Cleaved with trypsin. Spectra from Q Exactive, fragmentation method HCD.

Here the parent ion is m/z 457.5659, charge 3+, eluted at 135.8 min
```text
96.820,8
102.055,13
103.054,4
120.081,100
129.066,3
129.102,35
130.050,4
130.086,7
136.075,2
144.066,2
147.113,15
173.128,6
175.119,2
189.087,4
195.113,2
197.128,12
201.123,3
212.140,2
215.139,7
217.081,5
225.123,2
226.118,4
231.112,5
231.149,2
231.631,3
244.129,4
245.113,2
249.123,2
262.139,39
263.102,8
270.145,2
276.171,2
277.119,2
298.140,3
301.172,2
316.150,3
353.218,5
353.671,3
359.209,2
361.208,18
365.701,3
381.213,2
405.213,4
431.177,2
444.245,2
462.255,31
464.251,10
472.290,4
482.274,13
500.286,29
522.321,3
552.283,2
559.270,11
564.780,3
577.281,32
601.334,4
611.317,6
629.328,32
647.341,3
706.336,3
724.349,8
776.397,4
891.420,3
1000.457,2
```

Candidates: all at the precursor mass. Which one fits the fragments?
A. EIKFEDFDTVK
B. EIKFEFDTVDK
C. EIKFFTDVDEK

Final answer: B, EIKFEFDTVDK.

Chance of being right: 0.99
Annotation: imm F 120.08; y2 262.14; y1-H2O 129.10; y5 577.28; b5-H2O 629.33; y4 462.26; b4-H2O 500.29; y3 361.21; y1 147.11; a1 102.06; y5-H2O 559.27; y6 724.35; int(FD) 263.10; a2 215.14; y1-NH3 130.09; int(TV-CO) 173.13; int(DT) 217.08; b3-H2O 353.22; int(KFE) 405.21; b6-H2O 776.40; y2-H2O 244.13; int(DT-CO) 189.09; y4^2 231.63; int(DTV-H2O) 298.14; b7-H2O 891.42; y6-H2O 706.34; int(TV) 201.12; y6-H2O^2 353.67; b5 647.34; int(DTV) 316.15; y9^2 564.78; int(DTVD) 431.18; int(FE) 277.12; b2-H2O 225.12; int(FE-CO) 249.12; y4-H2O 444.25; int(KFEF) 552.28; y2-NH3 245.11; int(KF) 276.17; y8 1000.46